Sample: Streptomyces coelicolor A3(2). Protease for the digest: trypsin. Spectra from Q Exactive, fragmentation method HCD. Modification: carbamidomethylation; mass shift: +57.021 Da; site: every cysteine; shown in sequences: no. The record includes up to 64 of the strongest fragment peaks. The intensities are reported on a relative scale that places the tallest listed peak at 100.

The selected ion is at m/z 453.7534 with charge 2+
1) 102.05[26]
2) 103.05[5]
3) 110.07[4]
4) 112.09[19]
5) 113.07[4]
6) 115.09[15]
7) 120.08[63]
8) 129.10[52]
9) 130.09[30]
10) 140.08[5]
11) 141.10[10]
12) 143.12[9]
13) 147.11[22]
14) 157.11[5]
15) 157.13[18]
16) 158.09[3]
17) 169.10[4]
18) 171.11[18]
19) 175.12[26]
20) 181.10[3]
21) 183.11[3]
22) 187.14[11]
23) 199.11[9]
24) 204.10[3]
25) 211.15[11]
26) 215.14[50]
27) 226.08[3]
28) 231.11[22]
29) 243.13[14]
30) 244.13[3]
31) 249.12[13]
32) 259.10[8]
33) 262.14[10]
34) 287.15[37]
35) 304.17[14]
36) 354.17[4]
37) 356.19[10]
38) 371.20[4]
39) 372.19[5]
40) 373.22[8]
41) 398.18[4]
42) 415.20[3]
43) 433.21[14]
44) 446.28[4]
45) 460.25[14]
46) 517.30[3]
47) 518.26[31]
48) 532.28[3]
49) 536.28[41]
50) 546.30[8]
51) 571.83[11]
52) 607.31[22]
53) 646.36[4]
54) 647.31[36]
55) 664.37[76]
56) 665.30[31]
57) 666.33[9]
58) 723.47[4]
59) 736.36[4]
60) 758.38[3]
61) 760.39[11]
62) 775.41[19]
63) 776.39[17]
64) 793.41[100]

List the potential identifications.
- IEFRVDK (confidence 99%)

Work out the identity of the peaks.
102.05 is E immonium; 112.09 is R-17 immonium; 120.08 is F immonium; 129.10 is y1-18; 130.09 is y1-17; 147.11 is y1; 215.14 is a2; 243.13 is b2; 244.13 is y2-18; 262.14 is y2; 304.17 is FR internal; 371.20 is RVD internal; 372.19 is b3-18; 415.20 is EFR-18 internal; 433.21 is EFR internal; 517.30 is y4; 518.26 is FRVD internal; 546.30 is b4; 646.36 is y5-18; 664.37 is y5; 760.39 is b6; 775.41 is y6-18; 776.39 is y6-17; 793.41 is y6

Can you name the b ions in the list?
b2, b4 and b6.

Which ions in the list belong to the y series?
y1, y2, y4, y5 and y6.

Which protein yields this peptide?
Large ribosomal subunit protein uL1 (rplA, P48950), residues 161 to 167.

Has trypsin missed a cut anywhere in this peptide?
Uncut after R4; total 1.